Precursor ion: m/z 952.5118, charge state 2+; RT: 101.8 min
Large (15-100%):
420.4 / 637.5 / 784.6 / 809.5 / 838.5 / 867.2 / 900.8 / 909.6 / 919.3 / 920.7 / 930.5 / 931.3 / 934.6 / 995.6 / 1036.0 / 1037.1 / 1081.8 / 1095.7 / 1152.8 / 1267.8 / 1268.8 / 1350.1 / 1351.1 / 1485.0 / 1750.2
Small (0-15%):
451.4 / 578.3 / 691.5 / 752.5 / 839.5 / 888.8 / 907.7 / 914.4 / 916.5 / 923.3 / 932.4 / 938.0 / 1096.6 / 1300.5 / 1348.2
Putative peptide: [TMTpro]-DGTLFAWGN[Deamidated]GEK[TMTpro] 99%
PTMs: a TMTpro tag on the N-terminus, deamidation on N9 and a TMTpro tag on K12
Monoisotopic mass: 1902.9973 Da
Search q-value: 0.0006
Taxon: Homo sapiens
Observed mass: 1903.009 Da
Interpreted peaks: 451.4 (y1) | 637.5 (y3) | 752.5 (y4) | 809.5 (y5) | 995.6 (y6) | 1485.0 (y11) | 420.4 (b1) | 691.5 (b4) | 838.5 (b5) | 909.6 (b6) | 1095.7 (b7) | 1152.8 (b8) | 1267.8 (b9) | 839.5 (b5 iso1) | 1096.6 (b7 iso1) | 1268.8 (b9 iso1)

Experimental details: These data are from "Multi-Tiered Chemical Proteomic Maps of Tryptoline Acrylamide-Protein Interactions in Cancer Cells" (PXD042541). The sample is from Homo sapiens. The sample: strain: Ramos; material: cells. The proteins were cleaved with trypsin. Which fragmentation method? CID. Fragment m/z values are accurate only to about 0.5.